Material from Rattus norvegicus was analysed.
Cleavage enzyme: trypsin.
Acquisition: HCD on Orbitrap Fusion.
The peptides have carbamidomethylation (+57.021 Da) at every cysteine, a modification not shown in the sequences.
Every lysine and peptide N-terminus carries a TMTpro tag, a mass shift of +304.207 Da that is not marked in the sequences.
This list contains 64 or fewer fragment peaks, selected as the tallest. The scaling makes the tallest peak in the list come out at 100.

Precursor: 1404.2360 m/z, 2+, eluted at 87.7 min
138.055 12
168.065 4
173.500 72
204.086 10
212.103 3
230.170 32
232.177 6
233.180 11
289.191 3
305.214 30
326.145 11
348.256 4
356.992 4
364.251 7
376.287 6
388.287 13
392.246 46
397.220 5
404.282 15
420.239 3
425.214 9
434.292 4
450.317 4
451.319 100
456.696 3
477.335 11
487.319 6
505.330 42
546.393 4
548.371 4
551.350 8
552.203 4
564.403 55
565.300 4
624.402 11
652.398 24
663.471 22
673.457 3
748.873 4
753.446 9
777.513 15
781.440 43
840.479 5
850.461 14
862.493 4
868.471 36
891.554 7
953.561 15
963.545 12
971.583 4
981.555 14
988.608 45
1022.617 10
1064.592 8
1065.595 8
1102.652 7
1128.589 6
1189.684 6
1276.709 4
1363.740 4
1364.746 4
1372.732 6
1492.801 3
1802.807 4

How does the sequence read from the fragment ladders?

The precursor m/z of 1404.2360 at charge 2+ translates to a neutral mass of 2806.457 Da.

y series, reading in from the C-terminus, initial value water plus a proton (19.018):
y1 451.319: +432.301 = K(+304.21)
y2 564.403: +113.084 = L/I
y3 663.471: +99.068 = V
y4 777.513: +114.042 = N
y5 891.554: +114.041 = N
y6 988.608: +97.054 = P
y7 1102.652: +114.044 = N
y8 1189.684: +87.032 = S
y9 1276.709: +87.025 = S
y10 1363.740: +87.031 = S
Gap between the last y ion and the whole peptide (MH+): 1443.72 = a gap that this step does not resolve

The b series goes from the N-terminus, and its starting value is a proton (1.007):
b1 392.246: +391.239 = S with the terminal +304.21
b2 505.330: +113.084 = L/I
b3 652.398: +147.068 = F
b4 781.440: +129.042 = E
b5 868.471: +87.031 = S
b6 981.555: +113.084 = L/I
b7 1128.589: +147.034 = M(+15.99)

Across the two ladders, b 1128.589 to the complement of y 1363.740: 316.14 = a gap that may be C(+57.02) + R (this step gives no order)

From these steps alone: SLFESLM(+15.99)(316.14 Da)SSSNPNNVLK. Leu and Ile weigh the same, so both are written L.

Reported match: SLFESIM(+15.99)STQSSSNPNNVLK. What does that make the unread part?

316.14: STQ, 316.138 by calculation
Calculated mass 2806.467 Da; observed 2806.457 Da.

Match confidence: high
What each peak is:
- 212.10: int NP
- 305.21: tag ion
- 326.15: int NPN
- 364.25: a1
- 392.25: b1
- 425.21: int PNNV
- 434.29: y1-NH3
- 451.32: y1
- 477.34: a2
- 487.32: b2-H2O
- 505.33: b2
- 546.39: y2-H2O
- 564.40: y2
- 624.40: a3
- 652.40: b3
- 663.47: y3
- 753.45: a4
- 777.51: y4
- 781.44: b4
- 840.48: a5
- 850.46: b5-H2O
- 868.47: b5
- 891.55: y5
- 953.56: a6
- 963.55: b6-H2O
- 971.58: y6-NH3
- 981.56: b6
- 988.61: y6
- 1064.59: b7-CH4SO
- 1065.60: b7-CH4SO 13C
- 1102.65: y7
- 1128.59: b7
- 1189.68: y8
- 1276.71: y9
- 1363.74: y10
- 1364.75: y10 13C